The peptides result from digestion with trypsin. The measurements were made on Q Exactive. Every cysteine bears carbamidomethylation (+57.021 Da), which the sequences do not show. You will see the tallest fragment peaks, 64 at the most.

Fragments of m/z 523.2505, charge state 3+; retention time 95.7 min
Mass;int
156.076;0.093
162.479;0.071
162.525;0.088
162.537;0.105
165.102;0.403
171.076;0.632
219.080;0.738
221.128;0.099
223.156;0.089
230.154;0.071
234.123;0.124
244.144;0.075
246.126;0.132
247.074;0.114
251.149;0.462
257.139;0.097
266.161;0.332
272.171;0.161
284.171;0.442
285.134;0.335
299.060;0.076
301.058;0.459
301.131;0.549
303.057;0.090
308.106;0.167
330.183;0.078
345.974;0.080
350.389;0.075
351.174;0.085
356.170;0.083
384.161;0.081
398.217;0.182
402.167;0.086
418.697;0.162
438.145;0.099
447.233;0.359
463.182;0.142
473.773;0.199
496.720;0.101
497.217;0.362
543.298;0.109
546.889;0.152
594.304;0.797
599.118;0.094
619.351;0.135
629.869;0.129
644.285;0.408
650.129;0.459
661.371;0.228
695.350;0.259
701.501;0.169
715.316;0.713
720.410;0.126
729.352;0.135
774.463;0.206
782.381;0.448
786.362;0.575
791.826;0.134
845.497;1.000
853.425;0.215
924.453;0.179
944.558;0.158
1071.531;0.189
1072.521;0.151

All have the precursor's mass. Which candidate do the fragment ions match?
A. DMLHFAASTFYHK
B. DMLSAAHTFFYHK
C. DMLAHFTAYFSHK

A: DMLHFAASTFYHK. b and y ions matched: 13 for A, 4 for B and 4 for C.

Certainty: near certain, 99%
Annotation:
m/z 219.080: a2
m/z 247.074: b2
m/z 266.161: y2-H2O
m/z 284.171: y2
m/z 356.170: internal HFA
m/z 398.217: internal LHF
m/z 418.697: y7-NH3++
m/z 447.233: y3
m/z 497.217: b4
m/z 594.304: y4
m/z 644.285: b5
m/z 695.350: y5
m/z 715.316: b6
m/z 782.381: y6
m/z 786.362: b7
m/z 853.425: y7
m/z 924.453: y8
m/z 1071.531: y9